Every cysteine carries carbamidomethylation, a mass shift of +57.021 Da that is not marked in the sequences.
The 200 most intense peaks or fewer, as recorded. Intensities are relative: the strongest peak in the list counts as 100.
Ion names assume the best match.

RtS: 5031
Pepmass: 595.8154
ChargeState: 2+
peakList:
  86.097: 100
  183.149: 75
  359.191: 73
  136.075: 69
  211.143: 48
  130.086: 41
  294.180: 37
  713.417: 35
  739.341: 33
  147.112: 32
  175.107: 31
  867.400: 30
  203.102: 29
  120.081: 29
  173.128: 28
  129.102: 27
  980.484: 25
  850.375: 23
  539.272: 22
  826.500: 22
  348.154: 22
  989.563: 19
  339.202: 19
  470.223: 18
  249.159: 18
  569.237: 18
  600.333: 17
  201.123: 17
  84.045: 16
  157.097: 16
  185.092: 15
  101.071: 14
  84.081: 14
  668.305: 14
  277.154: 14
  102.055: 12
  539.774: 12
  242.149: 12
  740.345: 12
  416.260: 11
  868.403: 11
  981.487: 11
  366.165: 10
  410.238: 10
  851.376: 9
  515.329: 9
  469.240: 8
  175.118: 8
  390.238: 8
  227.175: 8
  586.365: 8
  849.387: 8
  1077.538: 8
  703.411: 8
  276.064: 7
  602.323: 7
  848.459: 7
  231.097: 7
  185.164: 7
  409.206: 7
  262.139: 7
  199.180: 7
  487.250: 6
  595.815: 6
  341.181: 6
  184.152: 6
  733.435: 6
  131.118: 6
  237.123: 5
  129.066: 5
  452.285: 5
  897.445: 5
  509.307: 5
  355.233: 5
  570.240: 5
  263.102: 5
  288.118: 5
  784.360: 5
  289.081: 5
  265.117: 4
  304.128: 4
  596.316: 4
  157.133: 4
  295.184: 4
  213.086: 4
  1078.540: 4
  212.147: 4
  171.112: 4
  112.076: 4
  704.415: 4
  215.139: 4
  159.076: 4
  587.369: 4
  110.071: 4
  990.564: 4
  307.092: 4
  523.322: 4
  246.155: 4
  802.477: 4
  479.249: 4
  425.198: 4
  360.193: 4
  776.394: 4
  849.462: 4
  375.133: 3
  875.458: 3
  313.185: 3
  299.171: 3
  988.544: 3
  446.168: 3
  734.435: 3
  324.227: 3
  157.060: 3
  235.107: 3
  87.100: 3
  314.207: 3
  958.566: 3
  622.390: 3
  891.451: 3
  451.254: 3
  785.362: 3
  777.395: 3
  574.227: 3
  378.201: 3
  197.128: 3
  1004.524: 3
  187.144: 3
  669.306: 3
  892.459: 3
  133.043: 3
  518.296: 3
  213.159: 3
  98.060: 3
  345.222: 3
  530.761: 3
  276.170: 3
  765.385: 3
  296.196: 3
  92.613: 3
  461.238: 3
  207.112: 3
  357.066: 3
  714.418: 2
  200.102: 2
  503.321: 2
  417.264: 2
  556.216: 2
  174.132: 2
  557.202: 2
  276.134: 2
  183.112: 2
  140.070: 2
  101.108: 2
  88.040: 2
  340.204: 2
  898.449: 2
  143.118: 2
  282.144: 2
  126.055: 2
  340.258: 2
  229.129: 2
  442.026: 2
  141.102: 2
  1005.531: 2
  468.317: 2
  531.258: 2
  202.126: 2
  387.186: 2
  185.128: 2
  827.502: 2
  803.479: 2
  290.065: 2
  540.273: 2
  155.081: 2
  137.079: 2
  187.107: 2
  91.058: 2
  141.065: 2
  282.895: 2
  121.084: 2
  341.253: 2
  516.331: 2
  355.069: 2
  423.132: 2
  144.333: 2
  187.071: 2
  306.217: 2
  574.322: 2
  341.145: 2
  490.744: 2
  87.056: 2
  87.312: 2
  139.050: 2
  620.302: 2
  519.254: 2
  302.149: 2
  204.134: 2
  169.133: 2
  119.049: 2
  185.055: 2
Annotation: 84.045 = immonium Q-NH3 | 84.081 = immonium K-NH3 | 86.097 = immonium L/I | 87.100 = immonium L/I 13C | 88.040 = immonium D | 101.071 = immonium Q | 101.108 = immonium K | 120.081 = immonium F | 121.084 = immonium F 13C | 129.102 = y1-H2O | 130.086 = y1-NH3 | 133.043 = immonium C(cam) | 143.118 = int(AV-CO) | 147.112 = y1 | 171.112 = int(AV) | 183.149 = a2 | 184.152 = a2 13C | 200.102 = int(QA) | 211.143 = b2 | 212.147 = b2 13C | 235.107 = int(DF-CO) | 242.149 = int(IQ) | 263.102 = int(DF) | 276.064 = int(CD) | 276.170 = y2-H2O | 277.154 = y2-NH3 | 294.180 = y2 | 295.184 = y2 13C | 299.171 = int(QAV) | 306.217 = b3-H2O | 313.185 = int(IQA) | 324.227 = b3 | 339.202 = int(PIQ) | 340.204 = int(PIQ) 13C | 375.133 = int(VCD) | 409.206 = y3 | 410.238 = int(PIQA) | 423.132 = int(CDF) | 425.198 = y7-H2O^2 | 446.168 = int(AVCD) | 452.285 = b4 | 490.744 = y8^2 | 509.307 = int(PIQAV) | 523.322 = b5 | 530.761 = y9-NH3^2 | 531.258 = y9-NH3^2 13C | 539.272 = y9^2 | 539.774 = y9^2 13C | 540.273 = y9^2 13C2 | 569.237 = y4 | 570.240 = y4 13C | 595.815 = p^2 | 596.316 = p^2 13C | 622.390 = b6 | 668.305 = y5 | 669.306 = y5 13C | 739.341 = y6 | 740.345 = y6 13C | 849.387 = y7-H2O | 850.375 = y7-NH3 | 851.376 = y7-NH3 13C | 867.400 = y7 | 868.403 = y7 13C | 897.445 = b8 | 898.449 = b8 13C | 980.484 = y8 | 981.487 = y8 13C | 1077.538 = y9 | 1078.540 = y9 13C
Top hit: LPIQAVCDFK, confident
Modifications: only the fixed ones
Chemical formula: C54H87N13O15S
Precursor error: -0.2 ppm
Bond coverage: 9 of 9
Species: Sparus aurata
Neutral mass: 1189.616 Da
Order not shown by the fragments: none

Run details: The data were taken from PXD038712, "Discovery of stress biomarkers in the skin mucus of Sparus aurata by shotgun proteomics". The sample originates from Sparus aurata. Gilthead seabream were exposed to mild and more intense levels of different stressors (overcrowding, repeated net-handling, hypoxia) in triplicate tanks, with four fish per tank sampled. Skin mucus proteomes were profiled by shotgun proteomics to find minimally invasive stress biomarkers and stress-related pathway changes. Recorded for this sample: material: skin mucus; treatment: hypoxia. Proteolytic enzyme: trypsin. MS used: Q Exactive.